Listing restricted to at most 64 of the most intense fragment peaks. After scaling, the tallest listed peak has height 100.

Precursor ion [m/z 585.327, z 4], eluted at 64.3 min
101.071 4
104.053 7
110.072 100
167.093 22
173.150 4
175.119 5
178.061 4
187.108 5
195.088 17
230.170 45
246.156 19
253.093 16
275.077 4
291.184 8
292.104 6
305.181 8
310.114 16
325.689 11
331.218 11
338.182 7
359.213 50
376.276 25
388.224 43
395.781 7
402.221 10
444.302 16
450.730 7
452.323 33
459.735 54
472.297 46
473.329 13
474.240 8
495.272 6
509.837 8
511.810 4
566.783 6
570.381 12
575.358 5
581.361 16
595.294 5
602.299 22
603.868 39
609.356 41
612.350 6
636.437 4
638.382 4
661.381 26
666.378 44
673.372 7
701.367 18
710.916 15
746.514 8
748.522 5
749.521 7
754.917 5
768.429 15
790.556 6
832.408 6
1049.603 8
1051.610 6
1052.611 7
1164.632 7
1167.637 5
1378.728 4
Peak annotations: 376.276 (y1), 790.556 (y3), 395.781 (y3^2), 452.323 (y4^2), 509.837 (y5^2), 575.358 (y6^2), 603.868 (y7^2), 661.381 (y8^2), 710.916 (y9^2), 768.429 (y10^2), 359.213 (b1), 472.297 (b2), 609.356 (b3), 305.181 (b3^2), 666.378 (b4), 402.221 (b5^2), 459.735 (b6^2), 566.783 (b8^2), 595.294 (b9^2), 450.730 (b6-H2O^2), 331.218 (a1), 444.302 (a2), 581.361 (a3), 638.382 (a4), 167.093 (internal-HG-CO), 195.088 (internal-HG), 253.093 (internal-HD), 310.114 (internal-GHD), 104.053 (imm. M), 110.072 (imm. H), 230.170 (cleaved tag)
Shortlist:
* [TMT6plex]-EIHGHDVDGMDLGK[TMT6plex]K[TMT6plex] (very high)
Mods: a TMT 6/10/11-plex tag on the N-terminus, a TMT 6/10/11-plex tag on K14 and a TMT 6/10/11-plex tag on K15 | Formula: C93[13C]12H171N24[15N]3O30S | Calculated monoisotopic mass: 2337.2720 Da | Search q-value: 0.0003 | Organism: Mus musculus

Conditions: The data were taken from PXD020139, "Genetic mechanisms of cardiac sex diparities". The sample analysed here came from Mus musculus. Sample details: material: heart; mixed conditions: sexes and strains or genotypes in one TMT set; fraction: 3. Proteolysis was carried out with trypsin. Spectra from Q Exactive HF, fragmentation method HCD.